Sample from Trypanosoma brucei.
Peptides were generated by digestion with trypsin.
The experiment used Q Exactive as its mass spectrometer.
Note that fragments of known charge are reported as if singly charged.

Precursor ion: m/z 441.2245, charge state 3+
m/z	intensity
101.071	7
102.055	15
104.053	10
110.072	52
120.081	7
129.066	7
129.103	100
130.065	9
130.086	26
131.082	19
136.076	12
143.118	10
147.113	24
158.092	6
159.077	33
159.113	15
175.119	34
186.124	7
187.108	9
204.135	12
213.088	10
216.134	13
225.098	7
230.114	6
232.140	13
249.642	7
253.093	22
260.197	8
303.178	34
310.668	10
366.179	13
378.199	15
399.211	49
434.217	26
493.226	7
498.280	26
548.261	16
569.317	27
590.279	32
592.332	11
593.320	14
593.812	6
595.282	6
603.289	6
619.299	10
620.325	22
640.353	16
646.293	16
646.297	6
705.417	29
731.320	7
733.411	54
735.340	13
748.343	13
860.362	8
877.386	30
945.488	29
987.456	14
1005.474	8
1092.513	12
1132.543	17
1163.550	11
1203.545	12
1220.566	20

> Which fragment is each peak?
y1 +R at 175.12, y3 +SH at 399.21, y4 +V at 498.28, y4++ at 249.64, y5 +A at 569.32, y6 +A at 640.35, b2 +DH at 253.09, b3 +I at 366.18, b5 +QT at 595.28, y1-NH3 at 158.09, b7-H2O at 735.34, a2 at 225.10, int. SAA at 230.11, imm Q at 101.07, imm H at 110.07

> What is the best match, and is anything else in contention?
DHIQTSAAVSHR
How sure: confident, 99%

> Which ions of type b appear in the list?
b2, b3 and b5.

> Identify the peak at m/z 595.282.
The annotation at m/z 595.282 is b5, which stands for the first 5 residues (DHIQT), charge 1+.

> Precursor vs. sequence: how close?
Theoretical m/z 441.2251; mass error -1.4 ppm.